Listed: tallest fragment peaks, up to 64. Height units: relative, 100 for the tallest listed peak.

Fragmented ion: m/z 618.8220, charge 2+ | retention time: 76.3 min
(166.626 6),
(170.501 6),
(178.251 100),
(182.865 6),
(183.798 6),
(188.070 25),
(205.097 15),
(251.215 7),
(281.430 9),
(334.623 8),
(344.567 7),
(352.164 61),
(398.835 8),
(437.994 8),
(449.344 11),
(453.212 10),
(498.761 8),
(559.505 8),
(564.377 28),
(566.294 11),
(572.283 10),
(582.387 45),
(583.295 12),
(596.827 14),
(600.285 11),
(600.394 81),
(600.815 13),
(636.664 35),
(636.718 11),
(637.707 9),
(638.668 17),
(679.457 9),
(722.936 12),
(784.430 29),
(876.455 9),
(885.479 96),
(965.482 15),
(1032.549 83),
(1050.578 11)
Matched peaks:
y1+ +W 205.097
y2+ +F 352.164
y3+ +T 453.212
y4+ +L 566.294
y7+ +DQR 965.482
y9++ +SI 583.295
b7+ 784.430
b8+ +T 885.479
b9+ +F 1032.549
Match: ASIDQRLTFW [99%]
Monoisotopic mass: 1235.6299 Da; Mass error: -0.3 ppm; Share of listed intensity explained: 38%; Bonds covered: 6 of 9; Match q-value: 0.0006; Precursor neutral mass: 1235.629 Da; Order not fixed by the main ion series: S2-I3, D4-R6

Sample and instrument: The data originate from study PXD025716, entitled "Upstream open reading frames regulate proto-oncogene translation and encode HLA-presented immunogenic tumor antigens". Sample organism: Homo sapiens. The peptides under study were measured in the absence of a protease digestion step. Ion dissociation was performed by CID.